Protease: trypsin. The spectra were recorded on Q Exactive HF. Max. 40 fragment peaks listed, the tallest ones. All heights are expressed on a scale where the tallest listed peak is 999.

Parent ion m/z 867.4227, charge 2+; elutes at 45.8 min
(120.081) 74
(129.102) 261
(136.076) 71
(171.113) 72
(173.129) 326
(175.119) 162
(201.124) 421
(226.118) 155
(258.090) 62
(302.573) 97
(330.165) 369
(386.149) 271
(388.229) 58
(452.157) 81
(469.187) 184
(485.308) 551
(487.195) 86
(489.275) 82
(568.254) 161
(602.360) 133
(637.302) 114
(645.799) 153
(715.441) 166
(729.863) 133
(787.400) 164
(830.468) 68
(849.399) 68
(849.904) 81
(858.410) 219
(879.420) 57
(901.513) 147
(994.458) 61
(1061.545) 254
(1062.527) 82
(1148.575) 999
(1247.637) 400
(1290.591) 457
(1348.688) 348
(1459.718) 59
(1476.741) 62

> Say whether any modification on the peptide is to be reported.
Yes, this peptide carries carbamidomethylation on C1 and carbamidomethylation on C7.

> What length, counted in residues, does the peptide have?
Residues: 16.

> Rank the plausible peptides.
C[Carbamidomethyl]PRTASC[Carbamidomethyl]ADILTAAAR (confident, 99%)

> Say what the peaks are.
y1 +R 175.119
y4 +AAA 388.229
y5 +T 489.275
y6 +L 602.360
y7 +I 715.441
y8 +D 830.468
y9 +A 901.513
y10 +C[Carbamidomethyl] 1061.545
y11 +S 1148.575
y14 +RTA 1476.741
y15²⁺ +P 787.400
b2 +C[Carbamidomethyl]P 258.090
y14-NH3 1459.718
parent-H2O²⁺ 858.410

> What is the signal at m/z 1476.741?
The peak at m/z 1476.741 is assigned to y14, which represents the last 14 residues (RTASCADILTAAAR), charge 1+.

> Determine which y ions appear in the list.
y1, y4, y5, y6, y7, y8, y9, y10, y11, y14 and y15.

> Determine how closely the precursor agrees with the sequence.
The calculated m/z is 867.4247, so the error is -2.3 ppm.